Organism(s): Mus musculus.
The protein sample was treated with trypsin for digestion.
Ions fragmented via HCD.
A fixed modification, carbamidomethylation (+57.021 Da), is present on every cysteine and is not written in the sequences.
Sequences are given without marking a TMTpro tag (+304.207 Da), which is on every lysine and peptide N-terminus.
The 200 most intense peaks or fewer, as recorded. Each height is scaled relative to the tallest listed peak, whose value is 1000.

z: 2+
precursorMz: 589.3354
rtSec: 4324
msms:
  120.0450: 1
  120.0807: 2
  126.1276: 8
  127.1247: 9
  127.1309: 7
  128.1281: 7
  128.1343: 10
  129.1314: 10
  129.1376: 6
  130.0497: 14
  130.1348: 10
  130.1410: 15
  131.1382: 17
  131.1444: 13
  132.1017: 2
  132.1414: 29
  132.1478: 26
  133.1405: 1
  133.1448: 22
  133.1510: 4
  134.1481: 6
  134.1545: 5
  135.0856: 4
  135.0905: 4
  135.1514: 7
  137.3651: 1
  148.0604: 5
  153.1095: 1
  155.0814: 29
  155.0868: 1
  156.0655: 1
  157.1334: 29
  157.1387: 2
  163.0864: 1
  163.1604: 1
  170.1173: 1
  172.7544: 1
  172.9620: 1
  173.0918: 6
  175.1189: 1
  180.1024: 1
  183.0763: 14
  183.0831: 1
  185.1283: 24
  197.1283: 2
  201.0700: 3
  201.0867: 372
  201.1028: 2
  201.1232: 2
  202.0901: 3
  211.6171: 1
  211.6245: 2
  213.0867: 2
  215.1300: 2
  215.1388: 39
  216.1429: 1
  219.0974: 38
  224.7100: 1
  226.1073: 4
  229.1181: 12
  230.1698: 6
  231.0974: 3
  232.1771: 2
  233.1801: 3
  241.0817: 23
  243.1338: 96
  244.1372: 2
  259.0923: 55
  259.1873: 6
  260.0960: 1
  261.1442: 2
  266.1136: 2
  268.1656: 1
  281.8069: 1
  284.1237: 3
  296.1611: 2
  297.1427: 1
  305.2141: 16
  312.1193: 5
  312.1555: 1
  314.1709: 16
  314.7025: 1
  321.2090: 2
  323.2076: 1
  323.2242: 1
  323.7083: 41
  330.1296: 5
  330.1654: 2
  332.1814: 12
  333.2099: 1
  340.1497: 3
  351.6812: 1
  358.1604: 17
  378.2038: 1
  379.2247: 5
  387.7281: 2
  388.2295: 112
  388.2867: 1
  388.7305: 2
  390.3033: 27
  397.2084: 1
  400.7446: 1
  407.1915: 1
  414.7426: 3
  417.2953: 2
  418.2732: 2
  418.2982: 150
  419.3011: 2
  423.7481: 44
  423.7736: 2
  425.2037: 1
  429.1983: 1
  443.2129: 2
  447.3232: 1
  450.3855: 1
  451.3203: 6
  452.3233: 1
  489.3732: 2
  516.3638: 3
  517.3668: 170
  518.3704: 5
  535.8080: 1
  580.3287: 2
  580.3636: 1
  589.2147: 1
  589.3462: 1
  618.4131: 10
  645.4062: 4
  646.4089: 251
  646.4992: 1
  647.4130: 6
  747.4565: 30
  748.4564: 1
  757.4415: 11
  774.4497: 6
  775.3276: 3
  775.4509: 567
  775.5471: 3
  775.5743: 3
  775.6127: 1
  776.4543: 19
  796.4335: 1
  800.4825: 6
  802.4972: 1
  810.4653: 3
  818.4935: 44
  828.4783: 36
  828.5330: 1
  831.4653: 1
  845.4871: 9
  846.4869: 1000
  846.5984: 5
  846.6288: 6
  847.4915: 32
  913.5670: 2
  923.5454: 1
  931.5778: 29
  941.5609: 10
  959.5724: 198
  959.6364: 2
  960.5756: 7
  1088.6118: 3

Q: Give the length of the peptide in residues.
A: The peptide is 8 residues long.

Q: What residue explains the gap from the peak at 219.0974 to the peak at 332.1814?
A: The residue matching the gap of 113.0840 is leucine or isoleucine (L/I), residue mass 113.0841.

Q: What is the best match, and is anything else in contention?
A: IVEEALEA
How sure: 0.99

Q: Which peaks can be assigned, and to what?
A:
- 219.0974: y2
- 332.1814: y3
- 418.2982: b1
- 517.3668: b2
- 646.4089: b3
- 775.4509: b4
- 846.4869: b5
- 959.5724: b6
- 1088.6118: b7
- 201.0867: y2-H2O
- 314.1709: y3-H2O
- 757.4415: b4-H2O
- 828.4783: b5-H2O
- 941.5609: b6-H2O
- 390.3033: a1
- 489.3732: a2
- 618.4131: a3
- 747.4565: a4
- 818.4935: a5
- 931.5778: a6
- 580.3287: precursor-H2O(2+)
- 157.1334: internal AL-CO
- 185.1283: internal AL
- 201.1232: internal VE-CO
- 215.1388: internal LE-CO
- 229.1181: internal VE
- 231.0974: internal EE-CO
- 241.0817: internal EE-H2O
- 243.1338: internal LE
- 259.0923: internal EE
- 312.1193: internal EEA-H2O
- 330.1296: internal EEA
- 340.1497: internal VEE-H2O
- 358.1604: internal VEE
- 429.1983: internal VEEA
- 443.2129: internal EEAL
- 305.2141: whole tag
- 126.1276: reporter
- 127.1247: reporter
- 127.1309: reporter
- 128.1281: reporter
- 128.1343: reporter
- 129.1314: reporter
- 129.1376: reporter
- 130.1348: reporter
- 130.1410: reporter
- 131.1382: reporter
- 131.1444: reporter
- 132.1414: reporter
- 132.1478: reporter
- 133.1405: reporter
- 133.1448: reporter
- 133.1510: reporter
- 134.1481: reporter
- 134.1545: reporter
- 135.1514: reporter
- 202.0901: y2-H2O M+1
- 216.1429: internal LE-CO M+1
- 244.1372: internal LE M+1
- 260.0960: internal EE M+1
- 419.3011: b1 M+1
- 518.3704: b2 M+1
- 647.4130: b3 M+1
- 748.4564: a4 M+1
- 847.4915: b5 M+1
- 960.5756: b6 M+1

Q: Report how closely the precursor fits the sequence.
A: Calc. m/z 589.3354, error 0.0 ppm.

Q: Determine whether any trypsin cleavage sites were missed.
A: No missed sites.

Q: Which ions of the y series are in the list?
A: y2 and y3.

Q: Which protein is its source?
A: Catenin alpha-2 (Ctnna2, Q61301), residues 155 to 162.